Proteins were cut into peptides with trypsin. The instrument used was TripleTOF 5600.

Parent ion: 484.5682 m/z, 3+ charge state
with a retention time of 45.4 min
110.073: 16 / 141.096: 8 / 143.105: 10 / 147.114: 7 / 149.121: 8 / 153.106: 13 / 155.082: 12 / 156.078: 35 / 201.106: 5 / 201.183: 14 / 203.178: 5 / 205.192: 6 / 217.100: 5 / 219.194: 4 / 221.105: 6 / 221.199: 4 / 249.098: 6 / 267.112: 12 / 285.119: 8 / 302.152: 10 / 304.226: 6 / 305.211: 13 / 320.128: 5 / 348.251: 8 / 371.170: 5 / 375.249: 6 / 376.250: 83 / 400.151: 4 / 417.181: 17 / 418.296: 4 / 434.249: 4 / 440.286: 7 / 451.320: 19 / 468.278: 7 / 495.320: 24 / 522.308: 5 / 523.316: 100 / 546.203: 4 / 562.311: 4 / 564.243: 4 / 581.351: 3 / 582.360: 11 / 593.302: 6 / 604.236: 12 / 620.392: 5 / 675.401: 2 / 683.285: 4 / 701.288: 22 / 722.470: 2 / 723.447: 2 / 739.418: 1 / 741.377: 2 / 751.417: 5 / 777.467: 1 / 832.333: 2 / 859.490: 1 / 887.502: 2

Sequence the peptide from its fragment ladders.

The precursor has m/z 484.5682 and charge 3+, which gives a neutral mass of 1450.683 Da.

From the C-terminus, the y series, with water plus one proton (19.018) as its origin:
y1 156.078: +137.060 = H
y2 285.119: +129.041 = E
y3 400.151: +115.032 = D
y5 604.236: +204.085 = maybe F + G; order not shown
y6 701.288: +97.052 = P
y7 832.333: +131.045 = M
Mass difference, last y ion to MH+: 619.36 = residues not identified by this step

b fragments, read from the N-terminus, starting with one proton (1.007):
b1 376.250: +375.243 = A with the terminal +304.21
b2 523.316: +147.066 = F
b4 751.417: +228.101 = maybe D + L/I, or E + V, or M + P, or N + N; order not shown

Between the cleavages of b 523.316 and y 832.333, by the precursor mass: 97.05 = P

The steps fix (+304.21)-AFPMP[204.085]DEH, where a mass stands for residues that they leave open.

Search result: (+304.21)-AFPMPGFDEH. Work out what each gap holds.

- GF: calculated 204.090, observed 204.085
Total: 1450.686 Da calculated, 1450.683 Da from the precursor.

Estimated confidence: 99%
Peak annotations: 110.073 -> imm. H | 155.082 -> internal-PG | 156.078 -> y1 | 267.112 -> y2-H2O | 285.119 -> y2 | 302.152 -> internal-PGF | 305.211 -> tag ion | 348.251 -> a1 | 376.250 -> b1 | 400.151 -> y3 | 495.320 -> a2 | 523.316 -> b2 | 604.236 -> y5 | 683.285 -> y6-H2O | 701.288 -> y6 | 751.417 -> b4 | 832.333 -> y7